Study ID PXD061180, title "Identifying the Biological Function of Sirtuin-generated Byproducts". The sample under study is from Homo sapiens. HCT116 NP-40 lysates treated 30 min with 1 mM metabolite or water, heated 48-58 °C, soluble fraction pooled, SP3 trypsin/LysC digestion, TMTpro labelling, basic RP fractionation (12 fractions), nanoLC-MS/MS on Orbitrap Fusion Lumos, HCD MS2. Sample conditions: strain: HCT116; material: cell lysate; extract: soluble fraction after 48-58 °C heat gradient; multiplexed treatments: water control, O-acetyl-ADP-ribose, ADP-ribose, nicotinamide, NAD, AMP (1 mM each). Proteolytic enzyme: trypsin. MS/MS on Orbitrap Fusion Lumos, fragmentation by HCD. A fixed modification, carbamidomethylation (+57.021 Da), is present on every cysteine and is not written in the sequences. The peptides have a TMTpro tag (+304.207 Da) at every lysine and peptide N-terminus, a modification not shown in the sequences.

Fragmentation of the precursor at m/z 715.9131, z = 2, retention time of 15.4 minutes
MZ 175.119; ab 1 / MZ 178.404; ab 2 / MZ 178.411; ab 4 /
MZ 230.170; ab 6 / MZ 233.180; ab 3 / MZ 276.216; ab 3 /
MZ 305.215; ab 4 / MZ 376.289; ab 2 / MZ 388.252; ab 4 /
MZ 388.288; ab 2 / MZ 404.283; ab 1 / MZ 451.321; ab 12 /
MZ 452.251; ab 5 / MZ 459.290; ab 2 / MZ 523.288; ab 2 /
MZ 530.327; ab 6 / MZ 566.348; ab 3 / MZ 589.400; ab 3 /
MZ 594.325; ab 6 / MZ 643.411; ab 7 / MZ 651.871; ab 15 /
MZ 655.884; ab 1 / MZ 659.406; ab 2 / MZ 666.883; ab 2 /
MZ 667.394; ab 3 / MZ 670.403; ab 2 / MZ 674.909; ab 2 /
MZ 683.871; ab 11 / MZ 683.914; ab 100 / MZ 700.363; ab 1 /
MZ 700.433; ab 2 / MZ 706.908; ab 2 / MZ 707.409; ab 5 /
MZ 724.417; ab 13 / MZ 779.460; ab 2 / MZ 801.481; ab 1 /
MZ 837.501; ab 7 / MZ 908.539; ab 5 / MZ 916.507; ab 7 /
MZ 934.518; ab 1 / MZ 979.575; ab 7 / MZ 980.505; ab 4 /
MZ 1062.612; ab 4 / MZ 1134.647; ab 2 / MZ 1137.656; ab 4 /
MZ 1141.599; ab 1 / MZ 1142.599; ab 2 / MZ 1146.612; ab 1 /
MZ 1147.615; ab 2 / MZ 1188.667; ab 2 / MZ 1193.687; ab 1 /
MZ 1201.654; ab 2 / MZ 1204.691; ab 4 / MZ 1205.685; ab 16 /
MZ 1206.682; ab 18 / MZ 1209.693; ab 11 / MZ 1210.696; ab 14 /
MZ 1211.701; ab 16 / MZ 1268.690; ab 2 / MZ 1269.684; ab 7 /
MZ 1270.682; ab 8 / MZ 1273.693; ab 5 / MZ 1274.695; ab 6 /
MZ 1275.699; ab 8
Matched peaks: y1 +K (451.321), y2 +D (566.348), y3 +T (667.394), y4 +G (724.417), y5 +L (837.501), y6 +A (908.539), y7 +A (979.575), b1 +M(ox) (452.251), b2 +A (523.288), b3 +A (594.325), b4 +L (707.409), b7 +GTD (980.505), b2-CH4SO (459.290), b3-CH4SO (530.327), b4-CH4SO (643.411), b5-CH4SO (700.433), b6-CH4SO (801.481), b7-CH4SO (916.507), precursor-CH4SO++ (683.914), precursor-H2O++ (706.908), cleaved tag (305.215)
Candidate: M(ox)AALGTDK
Confidence: 50%
Could also be: M(ox)AAIGTDK [50%]
The sequence fits with Ile and with Leu.